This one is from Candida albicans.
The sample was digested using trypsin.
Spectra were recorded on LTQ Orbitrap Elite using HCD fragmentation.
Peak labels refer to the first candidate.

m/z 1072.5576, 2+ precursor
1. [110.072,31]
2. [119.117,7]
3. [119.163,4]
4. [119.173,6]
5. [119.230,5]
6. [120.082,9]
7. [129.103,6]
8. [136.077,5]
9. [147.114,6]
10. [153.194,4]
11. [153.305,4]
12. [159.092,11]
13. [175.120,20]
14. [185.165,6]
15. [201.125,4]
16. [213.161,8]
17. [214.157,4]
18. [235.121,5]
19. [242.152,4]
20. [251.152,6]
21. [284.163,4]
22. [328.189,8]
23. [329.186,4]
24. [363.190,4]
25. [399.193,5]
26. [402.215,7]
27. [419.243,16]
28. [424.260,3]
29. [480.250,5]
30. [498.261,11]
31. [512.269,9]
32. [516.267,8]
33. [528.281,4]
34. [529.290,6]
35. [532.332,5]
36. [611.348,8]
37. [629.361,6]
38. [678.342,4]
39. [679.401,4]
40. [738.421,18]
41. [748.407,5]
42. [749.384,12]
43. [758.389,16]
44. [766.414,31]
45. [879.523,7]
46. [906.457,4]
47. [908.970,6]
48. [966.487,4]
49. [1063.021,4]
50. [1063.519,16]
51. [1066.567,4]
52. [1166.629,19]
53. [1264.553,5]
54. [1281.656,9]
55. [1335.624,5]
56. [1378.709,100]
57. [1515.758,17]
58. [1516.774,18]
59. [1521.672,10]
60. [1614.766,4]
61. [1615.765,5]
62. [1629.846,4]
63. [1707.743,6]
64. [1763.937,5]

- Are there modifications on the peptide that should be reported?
  None to report.

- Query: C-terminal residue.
  That is arginine (R).

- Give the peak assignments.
  175.120: y(1) +R; 419.243: y(3) +PF; 532.332: y(4) +L; 679.401: y(5) +F; 879.523: y(7) +TV; 1166.629: y(10) +TGE; 1281.656: y(11) +D; 1378.709: y(12) +P; 1515.758: y(13) +H; 758.389: y(13)²⁺; 908.970: y(16)²⁺ +STL; 966.487: y(17)²⁺ +D; 213.161: b(2) +VL; 328.189: b(3) +D; 516.267: b(5) +ST; 629.361: b(6) +L; 766.414: b(7) +H; 402.215: y(3)-NH3; 749.384: y(13)-H2O²⁺; 498.261: b(5)-H2O; 611.348: b(6)-H2O; 748.407: b(7)-H2O; 185.165: a(2); 738.421: a(7); 201.125: int. TV; 235.121: int. HP; 251.152: int. LH; 110.072: imm. H; 120.082: imm. F; 1516.774: y(13) iso1

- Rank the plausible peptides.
  VLDSTLHPDTGETVFLPFR
Probability: 99%
Not ruled out: nothing close

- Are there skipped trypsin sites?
  None.

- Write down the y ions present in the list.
  y1, y3, y4, y5, y7, y10, y11, y12, y13, y16 and y17.